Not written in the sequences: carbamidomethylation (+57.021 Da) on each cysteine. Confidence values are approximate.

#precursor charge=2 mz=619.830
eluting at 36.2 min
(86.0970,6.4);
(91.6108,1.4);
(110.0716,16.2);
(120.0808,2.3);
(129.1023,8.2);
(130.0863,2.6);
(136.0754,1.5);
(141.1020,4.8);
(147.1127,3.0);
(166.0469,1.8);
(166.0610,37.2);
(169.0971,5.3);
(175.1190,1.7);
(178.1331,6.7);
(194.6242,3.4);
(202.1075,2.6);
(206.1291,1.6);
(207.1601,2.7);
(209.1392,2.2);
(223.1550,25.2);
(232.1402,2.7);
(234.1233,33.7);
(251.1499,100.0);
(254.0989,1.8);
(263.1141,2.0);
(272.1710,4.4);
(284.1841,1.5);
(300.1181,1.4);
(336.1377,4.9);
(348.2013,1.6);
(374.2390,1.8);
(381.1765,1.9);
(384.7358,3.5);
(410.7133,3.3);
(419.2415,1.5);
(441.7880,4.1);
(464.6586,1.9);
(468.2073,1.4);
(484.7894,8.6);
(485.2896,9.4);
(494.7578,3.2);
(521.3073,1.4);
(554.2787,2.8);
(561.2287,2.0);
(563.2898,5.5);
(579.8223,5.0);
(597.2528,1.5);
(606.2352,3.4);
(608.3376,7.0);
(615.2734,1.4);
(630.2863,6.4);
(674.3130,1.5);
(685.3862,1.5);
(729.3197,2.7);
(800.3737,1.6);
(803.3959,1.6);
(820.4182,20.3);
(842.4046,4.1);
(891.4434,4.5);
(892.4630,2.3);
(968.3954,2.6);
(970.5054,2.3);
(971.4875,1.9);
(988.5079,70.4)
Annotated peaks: {"L/I immonium": 86.0970, "H immonium": 110.0716, "F immonium": 120.0808, "y(1)-H2O": 129.1023, "y(1)-NH3": 130.0863, "int(PA-CO)": 141.1020, "y(1)": 147.1127, "int(PA)": 169.0971, "a(2)": 223.1550, "b(2)": 251.1499, "int(PDS)": 300.1181, "b(3)": 348.2013, "y(3)": 374.2390, "int(PAPD)": 381.1765, "y(7)²⁺": 410.7133, "b(4)": 419.2415, "int(PAPDS)": 468.2073, "y(9)²⁺": 494.7578, "y(4)": 521.3073, "y(10)-H2O²⁺": 554.2787, "int(PDSFN)": 561.2287, "y(10)²⁺": 563.2898, "y(5)": 608.3376, "int(PAPDSF)": 615.2734, "int(PDSFNL)": 674.3130, "y(7)-NH3": 803.3959, "y(7)": 820.4182, "y(9)-H2O": 970.5054, "y(9)-NH3": 971.4875, "y(9)": 988.5079}
Putative IDs: {"LHPAPDSFNLK": "99%"}
Molecular formula: C57H87N15O16 | Calculated monoisotopic mass: 1237.6455 Da | Share of listed intensity explained: 64% | Bond coverage: 8 of 10 | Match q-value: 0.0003 | From protein: Prepronociceptin (Pnoc, Q64387) | Organism: Mus musculus | Stretches of unproven order: P5-D6, N9-L10

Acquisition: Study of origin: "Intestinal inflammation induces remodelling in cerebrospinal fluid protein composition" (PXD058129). Derived from Mus musculus. Recorded for this sample: material: cerebrospinal fluid; extract: ENRICH-iST bead enrichment. The proteins had been digested by trypsin. Instrument | Q Exactive.